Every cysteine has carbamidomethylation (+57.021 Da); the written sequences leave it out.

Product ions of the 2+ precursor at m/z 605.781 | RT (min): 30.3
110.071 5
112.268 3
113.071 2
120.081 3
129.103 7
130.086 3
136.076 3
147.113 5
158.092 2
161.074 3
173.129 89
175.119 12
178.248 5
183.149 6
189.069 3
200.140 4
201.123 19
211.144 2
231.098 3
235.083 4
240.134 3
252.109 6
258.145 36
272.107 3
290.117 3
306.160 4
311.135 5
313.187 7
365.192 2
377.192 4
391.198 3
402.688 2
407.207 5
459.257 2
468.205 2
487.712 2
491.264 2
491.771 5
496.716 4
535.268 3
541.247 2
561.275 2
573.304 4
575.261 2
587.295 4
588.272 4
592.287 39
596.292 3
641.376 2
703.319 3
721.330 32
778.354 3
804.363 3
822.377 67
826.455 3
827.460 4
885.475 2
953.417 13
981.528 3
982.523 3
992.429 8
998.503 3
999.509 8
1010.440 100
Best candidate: SLGMTEGQTMR [secure, 99%]
Calculated monoisotopic mass: 1209.5482 Da; Matched intensity: 77%; Protein: Amino acid ABC transporter membrane protein, PAAT family (Moth_1127, Q2RJE8); Location: 139-149; Protein's organism: Moorella thermoacetica; Precursor neutral mass: 1209.547 Da; Order not fixed by the main ion series: S1-L2
Fragment annotation: 1010.44: y9 | 173.13: a2 | 822.38: y7 | 592.29: y5 | 258.15: b3 | 721.33: y6 | 201.12: b2 | 953.42: y8 | 175.12: y1 | 992.43: y9-18 | 407.21: y3 | 306.16: y2 | 496.72: y9-18(2+) | 535.27: y4 | 161.07: int GM-28 | 231.10: int TE | 272.11: int GMT-18 | 189.07: int GM | 703.32: y6-18 | 290.12: int GMT | 804.36: b8 | 240.13: b3-18 | 575.26: y5-17 | 402.69: y7-18(2+) | 468.21: y8-18(2+) | 158.09: y1-17

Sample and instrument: Organism: Moorella thermoacetica ATCC 39073. Conditions of this sample: strain: ATCC 39073. The sample was digested using trypsin. The fragmentation method was HCD, and the measurements were made on Orbitrap Fusion Lumos.